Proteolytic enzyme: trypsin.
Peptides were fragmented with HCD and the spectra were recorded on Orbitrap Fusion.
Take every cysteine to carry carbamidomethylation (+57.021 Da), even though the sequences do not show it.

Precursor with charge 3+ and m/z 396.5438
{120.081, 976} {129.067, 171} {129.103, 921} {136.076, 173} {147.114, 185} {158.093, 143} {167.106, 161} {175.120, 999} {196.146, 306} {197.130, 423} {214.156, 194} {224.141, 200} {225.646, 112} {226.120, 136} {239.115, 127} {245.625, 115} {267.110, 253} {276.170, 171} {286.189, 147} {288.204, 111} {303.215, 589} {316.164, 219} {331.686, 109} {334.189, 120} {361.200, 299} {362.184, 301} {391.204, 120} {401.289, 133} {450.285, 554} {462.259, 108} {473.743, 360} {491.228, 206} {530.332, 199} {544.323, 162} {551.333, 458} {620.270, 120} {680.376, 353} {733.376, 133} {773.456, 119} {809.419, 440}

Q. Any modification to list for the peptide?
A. The answer is no.

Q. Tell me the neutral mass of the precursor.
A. Multiplying (m/z − 1.00728) by 3 gives a neutral mass of 1186.610 Da.

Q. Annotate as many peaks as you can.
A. 175.120 -> y1 +R; 303.215 -> y2 +K; 450.285 -> y3 +F; 225.646 -> y3++; 551.333 -> y4 +T; 276.170 -> y4++; 680.376 -> y5 +E; 809.419 -> y6 +E; 473.743 -> y7++ +H; 316.164 -> y7+++; 158.093 -> y1-NH3; 286.189 -> y2-NH3; 331.686 -> y5-H2O++; 224.141 -> b2-H2O; 361.200 -> b3-H2O; 362.184 -> b3-NH3; 491.228 -> b4-NH3; 245.625 -> b4-H2O++; 620.270 -> b5-NH3; 214.156 -> a2; 239.115 -> HE-CO internal; 267.110 -> HE internal; 120.081 -> F immonium

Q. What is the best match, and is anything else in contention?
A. QIHEETFKR
Chance of being right: 99%